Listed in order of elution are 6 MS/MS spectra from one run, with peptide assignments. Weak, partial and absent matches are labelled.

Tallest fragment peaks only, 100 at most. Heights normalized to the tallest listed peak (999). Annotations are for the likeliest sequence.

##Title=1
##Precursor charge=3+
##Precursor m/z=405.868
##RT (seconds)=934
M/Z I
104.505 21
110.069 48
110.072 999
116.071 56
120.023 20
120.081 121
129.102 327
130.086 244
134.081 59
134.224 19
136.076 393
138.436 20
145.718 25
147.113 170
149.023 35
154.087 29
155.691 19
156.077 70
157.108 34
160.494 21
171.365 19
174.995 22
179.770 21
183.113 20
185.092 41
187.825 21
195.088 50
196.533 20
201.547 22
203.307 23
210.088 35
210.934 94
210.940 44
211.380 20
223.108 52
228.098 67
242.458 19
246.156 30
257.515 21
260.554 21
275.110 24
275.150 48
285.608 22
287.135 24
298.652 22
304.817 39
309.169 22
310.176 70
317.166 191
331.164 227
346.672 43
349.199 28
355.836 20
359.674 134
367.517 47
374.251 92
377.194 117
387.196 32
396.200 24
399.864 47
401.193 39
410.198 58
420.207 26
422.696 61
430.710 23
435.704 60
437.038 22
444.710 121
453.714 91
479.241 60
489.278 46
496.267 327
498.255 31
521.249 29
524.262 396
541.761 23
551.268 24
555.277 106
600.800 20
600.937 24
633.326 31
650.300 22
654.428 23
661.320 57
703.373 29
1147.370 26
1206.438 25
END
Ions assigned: 110.072 is Imm-H | 120.081 is Imm-F | 129.102 is y1-H2O | 130.086 is y1-NH3 | 136.076 is Imm-Y | 147.113 is y1 | 195.088 is internal HG | 310.176 is y2 | 331.164 is b5 2+ | 346.672 is y6 2+ | 349.199 is a3 | 359.674 is b6 2+ | 377.194 is b3 | 399.864 is parent-H2O 3+ | 401.193 is b7-H2O 2+ | 410.198 is b7 2+ | 420.207 is y7 2+ | 444.710 is b8-H2O 2+ | 453.714 is b8 2+ | 496.267 is a4 | 498.255 is y4 | 524.262 is b4 | 555.277 is y5 | 633.326 is a5 | 661.320 is b5
Best hit: RYGFHGTSYK
How sure: 99%
Modified residues: none
Elemental formula: C56H78N16O15
Calculated monoisotopic mass: 1214.5833 Da
Bonds covered: 7 of 9
Measured neutral mass: 1214.582 Da

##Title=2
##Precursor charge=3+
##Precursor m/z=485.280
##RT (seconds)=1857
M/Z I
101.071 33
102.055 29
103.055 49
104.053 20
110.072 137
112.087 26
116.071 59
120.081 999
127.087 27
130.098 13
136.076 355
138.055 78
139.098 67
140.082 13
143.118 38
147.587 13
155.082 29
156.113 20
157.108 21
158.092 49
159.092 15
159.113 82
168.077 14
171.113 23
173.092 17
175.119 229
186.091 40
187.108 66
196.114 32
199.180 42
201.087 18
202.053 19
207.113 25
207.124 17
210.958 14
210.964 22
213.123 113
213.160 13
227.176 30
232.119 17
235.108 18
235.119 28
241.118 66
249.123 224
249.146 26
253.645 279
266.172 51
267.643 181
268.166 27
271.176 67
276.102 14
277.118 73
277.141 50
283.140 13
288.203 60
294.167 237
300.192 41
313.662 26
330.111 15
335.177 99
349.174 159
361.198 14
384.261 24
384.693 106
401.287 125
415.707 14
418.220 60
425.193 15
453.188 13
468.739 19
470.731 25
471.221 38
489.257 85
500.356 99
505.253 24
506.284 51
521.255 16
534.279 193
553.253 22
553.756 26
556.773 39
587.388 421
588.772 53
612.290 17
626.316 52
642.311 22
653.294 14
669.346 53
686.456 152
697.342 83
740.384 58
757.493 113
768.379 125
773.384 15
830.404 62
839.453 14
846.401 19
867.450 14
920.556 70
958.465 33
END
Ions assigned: 110.072 is Imm-H | 112.087 is Imm-R-NH3 | 136.076 is Imm-Y | 157.108 is y1-H2O | 158.092 is y1-NH3 | 175.119 is y1 | 267.643 is b5 2+ | 300.192 is internal SVL | 349.174 is b6 2+ | 384.693 is b7 2+ | 468.739 is b9-H2O 2+ | 500.356 is y4 | 506.284 is a5 | 534.279 is b5 | 669.346 is a6 | 686.456 is y6 | 697.342 is b6 | 740.384 is a7 | 757.493 is y7 | 768.379 is b7 | 920.556 is y8
Best hit: GHKPNYASVLLVR
How sure: 55%
Alternatives: GHKPNYSAVLLVR, probability 20%
The order of two neighbouring residues is in doubt.
Measured neutral mass: 1452.818 Da

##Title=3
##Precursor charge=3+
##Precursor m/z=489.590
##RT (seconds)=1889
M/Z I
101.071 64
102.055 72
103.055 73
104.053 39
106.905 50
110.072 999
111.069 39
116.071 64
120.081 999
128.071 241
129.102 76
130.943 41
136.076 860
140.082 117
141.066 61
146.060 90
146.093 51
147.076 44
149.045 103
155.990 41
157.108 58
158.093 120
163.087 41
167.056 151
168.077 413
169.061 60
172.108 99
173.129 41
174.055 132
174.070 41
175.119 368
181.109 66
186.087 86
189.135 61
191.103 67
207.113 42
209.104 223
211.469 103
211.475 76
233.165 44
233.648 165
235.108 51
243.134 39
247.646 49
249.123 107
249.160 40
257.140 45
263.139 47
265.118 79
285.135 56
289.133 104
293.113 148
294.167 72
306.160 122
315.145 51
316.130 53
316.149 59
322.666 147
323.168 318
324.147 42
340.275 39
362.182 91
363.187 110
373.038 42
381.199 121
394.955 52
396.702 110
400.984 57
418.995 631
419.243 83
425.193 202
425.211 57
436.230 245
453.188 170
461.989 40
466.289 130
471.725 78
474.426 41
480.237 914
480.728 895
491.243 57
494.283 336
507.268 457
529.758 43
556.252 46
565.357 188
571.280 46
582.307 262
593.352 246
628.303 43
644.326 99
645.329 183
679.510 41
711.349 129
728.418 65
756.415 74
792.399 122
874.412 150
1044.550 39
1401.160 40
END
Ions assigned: 102.055 is Imm-E | 104.053 is Imm-M | 110.072 is Imm-H | 136.076 is Imm-Y | 157.108 is y1-H2O | 158.093 is y1-NH3 | 175.119 is y1 | 191.103 is b3 2+ | 247.646 is b4 2+ | 289.133 is y2-NH3 | 294.167 is b2 | 306.160 is y2 | 363.187 is b3-H2O | 381.199 is b3 | 419.243 is y3 | 466.289 is a4 | 494.283 is b4 | 565.357 is a5 | 582.307 is y4 | 593.352 is b5 | 711.349 is y5 | 728.418 is a6 | 756.415 is b6 | 874.412 is y6
Best hit: RHSLVYEYIMR
How sure: 99%
Modified residues: none
Elemental formula: C66H103N19O17S
Calculated monoisotopic mass: 1465.7500 Da
Bonds covered: 9 of 10
Measured neutral mass: 1465.748 Da

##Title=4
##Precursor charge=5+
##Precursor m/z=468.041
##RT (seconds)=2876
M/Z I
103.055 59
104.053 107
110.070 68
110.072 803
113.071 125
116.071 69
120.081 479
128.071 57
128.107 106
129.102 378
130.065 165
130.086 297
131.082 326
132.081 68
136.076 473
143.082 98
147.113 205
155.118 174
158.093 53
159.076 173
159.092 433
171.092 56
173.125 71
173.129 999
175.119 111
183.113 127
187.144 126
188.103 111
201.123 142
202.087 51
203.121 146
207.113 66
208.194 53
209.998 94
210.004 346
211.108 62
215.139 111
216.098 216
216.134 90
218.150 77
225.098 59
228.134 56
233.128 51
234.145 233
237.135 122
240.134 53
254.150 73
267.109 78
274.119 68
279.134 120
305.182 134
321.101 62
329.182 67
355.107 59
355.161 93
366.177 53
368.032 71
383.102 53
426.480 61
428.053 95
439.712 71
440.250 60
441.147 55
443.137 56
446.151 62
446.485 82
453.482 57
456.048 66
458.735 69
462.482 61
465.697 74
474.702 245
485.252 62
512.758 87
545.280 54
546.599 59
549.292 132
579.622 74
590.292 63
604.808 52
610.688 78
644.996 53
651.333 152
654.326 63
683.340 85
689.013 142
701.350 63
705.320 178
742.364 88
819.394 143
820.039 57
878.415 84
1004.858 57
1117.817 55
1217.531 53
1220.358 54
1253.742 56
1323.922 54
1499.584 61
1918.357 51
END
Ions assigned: 110.072 is Imm-H | 129.102 is y1-H2O | 130.086 is y1-NH3 | 131.082 is a2 | 136.076 is Imm-Y | 147.113 is y1 | 159.076 is b2 | 159.092 is Imm-W | 216.134 is y2-H2O | 234.145 is y2 | 254.150 is b3-H2O | 305.182 is y3 | 329.182 is internal LNT | 366.177 is internal VHE | 439.712 is y7 2+ | 546.599 is y14 3+ | 579.622 is y15 3+ | 654.326 is y5 | 689.013 is y18 3+ | 819.394 is y14 2+ | 878.415 is y7
Best hit: ASLNTLVHELGHSVHSWYASK
How sure: 90%
Modified residues: none
Elemental formula: C105H158N30O31
Calculated monoisotopic mass: 2335.1709 Da
Bonds covered: 9 of 20
Measured neutral mass: 2335.169 Da

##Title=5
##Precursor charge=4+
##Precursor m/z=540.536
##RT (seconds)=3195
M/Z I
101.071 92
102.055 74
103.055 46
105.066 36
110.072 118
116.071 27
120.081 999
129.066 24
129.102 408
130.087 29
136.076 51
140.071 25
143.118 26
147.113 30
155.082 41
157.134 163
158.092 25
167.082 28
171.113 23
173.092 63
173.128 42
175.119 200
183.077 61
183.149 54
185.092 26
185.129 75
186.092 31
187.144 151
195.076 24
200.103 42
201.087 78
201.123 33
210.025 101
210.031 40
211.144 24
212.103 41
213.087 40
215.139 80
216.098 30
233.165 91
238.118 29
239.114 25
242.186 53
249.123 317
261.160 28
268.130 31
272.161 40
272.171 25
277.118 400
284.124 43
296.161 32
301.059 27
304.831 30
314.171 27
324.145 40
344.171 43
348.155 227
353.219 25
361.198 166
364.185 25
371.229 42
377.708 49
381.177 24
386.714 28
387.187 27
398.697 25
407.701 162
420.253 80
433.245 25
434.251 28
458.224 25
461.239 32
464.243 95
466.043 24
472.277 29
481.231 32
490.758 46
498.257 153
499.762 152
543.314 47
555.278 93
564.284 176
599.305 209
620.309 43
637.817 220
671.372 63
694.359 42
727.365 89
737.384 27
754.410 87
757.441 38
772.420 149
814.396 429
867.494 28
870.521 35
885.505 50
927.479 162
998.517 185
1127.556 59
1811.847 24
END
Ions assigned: 101.071 is Imm-Q | 102.055 is Imm-E | 110.072 is Imm-H | 120.081 is Imm-F | 155.082 is internal TA-H2O | 157.134 is internal AL-CO | 158.092 is y1-NH3 | 173.092 is internal TA | 173.128 is internal LS-CO | 175.119 is y1 | 183.077 is internal EA-H2O | 185.129 is internal AL | 187.144 is internal TL-CO | 200.103 is internal AQ | 201.087 is internal EA | 201.123 is internal LS | 215.139 is internal TL | 216.098 is internal SQ | 233.165 is internal LF-CO | 239.114 is internal TH | 242.186 is b2 | 249.123 is internal FE-CO | 261.160 is internal LF | 272.161 is b5 2+ | 277.118 is internal FE | 296.161 is internal EAL-H2O | 314.171 is internal EAL | 324.145 is internal HW | 344.171 is y2-NH3 | 348.155 is internal FEA | 353.219 is b3-H2O | 361.198 is y2 | 364.185 is y5 2+ | 371.229 is b3 | 377.708 is b7-H2O 2+ | 386.714 is b7 2+ | 398.697 is y6-H2O 2+ | 407.701 is y6 2+ | 434.251 is b8-H2O 2+ | 461.239 is internal LFEA | 464.243 is y7 2+ | 472.277 is b4 | 481.231 is y3-NH3 | 490.758 is y8-H2O 2+ | 498.257 is y3 | 499.762 is y8 2+ | 543.314 is b5 | 555.278 is y9-H2O 2+ | 564.284 is y9 2+ | 599.305 is y4 | 637.817 is y10 2+ | 671.372 is b6 | 694.359 is y11 2+ | 727.365 is y5 | 754.410 is b7-H2O | 772.420 is b7 | 814.396 is y6 | 867.494 is b8-H2O | 885.505 is b8 | 927.479 is y7 | 998.517 is y8 | 1127.556 is y9
Best hit: LKETAQTLFEALSQTHWR
How sure: 98%
Modified residues: none
Elemental formula: C97H151N27O29
Calculated monoisotopic mass: 2158.1171 Da
Bonds covered: 16 of 17
Measured neutral mass: 2158.115 Da

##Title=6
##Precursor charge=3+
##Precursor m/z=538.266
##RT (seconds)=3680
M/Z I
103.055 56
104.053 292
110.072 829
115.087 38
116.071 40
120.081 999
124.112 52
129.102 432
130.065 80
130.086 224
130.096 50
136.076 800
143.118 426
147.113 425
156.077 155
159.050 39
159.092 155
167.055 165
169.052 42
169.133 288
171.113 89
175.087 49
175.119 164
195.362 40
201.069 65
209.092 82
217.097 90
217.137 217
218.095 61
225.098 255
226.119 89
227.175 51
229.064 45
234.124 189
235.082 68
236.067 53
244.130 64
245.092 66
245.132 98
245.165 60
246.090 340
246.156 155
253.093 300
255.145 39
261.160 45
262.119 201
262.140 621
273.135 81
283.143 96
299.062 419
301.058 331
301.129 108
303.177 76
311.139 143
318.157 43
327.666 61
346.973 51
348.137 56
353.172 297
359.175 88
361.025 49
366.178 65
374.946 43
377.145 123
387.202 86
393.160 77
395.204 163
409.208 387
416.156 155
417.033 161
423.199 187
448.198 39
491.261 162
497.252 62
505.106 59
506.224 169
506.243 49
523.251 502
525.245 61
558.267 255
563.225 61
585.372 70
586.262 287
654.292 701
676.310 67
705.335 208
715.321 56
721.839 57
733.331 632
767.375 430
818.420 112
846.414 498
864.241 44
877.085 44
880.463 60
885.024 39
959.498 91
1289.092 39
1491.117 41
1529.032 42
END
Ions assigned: 104.053 is Imm-M | 110.072 is Imm-H | 120.081 is Imm-F | 129.102 is y1-H2O | 130.086 is y1-NH3 | 136.076 is Imm-Y | 143.118 is a2 | 147.113 is y1 | 171.113 is b2 | 217.137 is internal LM-CO | 218.095 is internal MN-CO | 225.098 is internal DH-CO | 227.175 is internal IL | 234.124 is internal NF-CO | 244.130 is y2-H2O | 245.132 is internal LM | 246.090 is internal MN | 253.093 is internal DH | 261.160 is internal FI | 262.119 is internal NF | 262.140 is y2 | 273.135 is internal HY-CO | 283.143 is internal YF-CO | 301.129 is internal HY | 311.139 is internal YF | 359.175 is internal LMN | 366.178 is internal LDH | 377.145 is internal NFD | 393.160 is internal MNF | 395.204 is a4 | 409.208 is y3 | 416.156 is internal DHY | 423.199 is b4 | 448.198 is internal HYF | 506.224 is y4-NH3 | 506.243 is internal LMNF | 523.251 is y4 | 558.267 is a5 | 563.225 is internal DHYF | 586.262 is b5 | 654.292 is y5 | 705.335 is a6 | 715.321 is b6-H2O | 721.839 is y11 2+ | 733.331 is b6 | 767.375 is y6 | 818.420 is a7 | 846.414 is b7 | 880.463 is y7 | 959.498 is b8
Best hit: GLDHYFILMNFDK
How sure: 99%
Modified residues: none
Elemental formula: C76H109N17O20S
Calculated monoisotopic mass: 1611.7755 Da
Bonds covered: 10 of 12
Measured neutral mass: 1611.776 Da

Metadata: Enzyme used for proteolysis: trypsin. Recorded on Q Exactive.